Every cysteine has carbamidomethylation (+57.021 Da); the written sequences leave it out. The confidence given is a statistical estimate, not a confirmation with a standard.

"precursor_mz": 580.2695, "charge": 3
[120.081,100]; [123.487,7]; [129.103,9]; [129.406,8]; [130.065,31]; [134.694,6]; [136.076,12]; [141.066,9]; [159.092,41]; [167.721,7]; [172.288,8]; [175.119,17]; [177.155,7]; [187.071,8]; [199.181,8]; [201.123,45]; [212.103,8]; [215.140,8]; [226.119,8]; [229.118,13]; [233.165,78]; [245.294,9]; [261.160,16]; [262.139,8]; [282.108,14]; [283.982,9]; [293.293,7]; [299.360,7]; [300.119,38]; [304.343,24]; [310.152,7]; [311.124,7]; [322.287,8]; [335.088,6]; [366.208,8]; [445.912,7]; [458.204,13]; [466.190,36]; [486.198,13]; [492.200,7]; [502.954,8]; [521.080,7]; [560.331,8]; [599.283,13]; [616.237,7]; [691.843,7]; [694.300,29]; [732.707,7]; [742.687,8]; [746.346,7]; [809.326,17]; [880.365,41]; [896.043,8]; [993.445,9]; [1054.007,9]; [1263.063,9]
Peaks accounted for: {"y1 +R": 175.119, "y3 +CM": 466.190, "y5 +DI": 694.300, "y6 +D": 809.326, "y7 +A": 880.365, "y8 +L": 993.445, "b2 +FI": 261.160, "b6": 746.346, "a2": 233.165, "internal AD": 187.071, "internal DI-28": 201.123, "internal DI": 229.118, "internal PSD-18": 282.108, "internal PSD": 300.119, "internal PSDW": 486.198, "internal PSDWL": 599.283, "immonium F": 120.081, "immonium W": 159.092}
ID: FIPSDWLADDICMR, probability 99%
Error: +0.7 ppm; Explained intensity: 61%; Cleavages seen: 7 of 13; Neutral mass: 1737.787 Da

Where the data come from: Proteolysis: trypsin. The data come from Q Exactive.